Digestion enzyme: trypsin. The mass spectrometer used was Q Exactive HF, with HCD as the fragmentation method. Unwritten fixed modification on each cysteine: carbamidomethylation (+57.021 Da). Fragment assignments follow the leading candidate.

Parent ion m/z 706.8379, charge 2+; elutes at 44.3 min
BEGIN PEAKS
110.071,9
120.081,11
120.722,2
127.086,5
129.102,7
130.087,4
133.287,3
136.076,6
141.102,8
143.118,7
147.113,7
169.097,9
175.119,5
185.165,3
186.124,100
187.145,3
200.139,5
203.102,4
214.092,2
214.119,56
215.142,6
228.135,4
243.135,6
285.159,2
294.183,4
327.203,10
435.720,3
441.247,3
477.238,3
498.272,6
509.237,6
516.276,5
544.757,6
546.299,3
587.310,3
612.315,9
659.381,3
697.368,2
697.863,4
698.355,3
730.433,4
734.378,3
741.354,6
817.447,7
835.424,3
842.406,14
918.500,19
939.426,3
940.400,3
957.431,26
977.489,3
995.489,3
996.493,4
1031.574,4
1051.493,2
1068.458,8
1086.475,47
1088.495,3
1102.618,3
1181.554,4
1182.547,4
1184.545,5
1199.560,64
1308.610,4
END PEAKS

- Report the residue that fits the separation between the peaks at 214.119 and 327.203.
  The gap comes to 113.084. The residue that fits is leucine or isoleucine (L/I), residue mass 113.084.

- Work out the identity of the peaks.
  {"y1 +K": 147.11, "y2 +F": 294.18, "y3 +F": 441.25, "y4 +G": 498.27, "y5 +N": 612.32, "y6 +E": 741.35, "y7 +T": 842.41, "y8 +D": 957.43, "y9 +E": 1086.48, "y10 +I": 1199.56, "b2 +NV": 214.12, "b3 +I": 327.20, "y1-H2O": 129.10, "y1-NH3": 130.09, "y8-H2O": 939.43, "y8-NH3": 940.40, "y9-H2O": 1068.46, "y10-H2O": 1181.55, "a2": 186.12, "int. IE": 243.14, "Imm-F": 120.08}

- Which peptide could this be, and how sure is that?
  1. NVIEDTENGFFK, probability 99%

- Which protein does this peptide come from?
  Palmitoyl-protein thioesterase 1 (ppt1, A0A8D2ZGB9), residues 172 to 183; it is shared, with other genes numbering 2.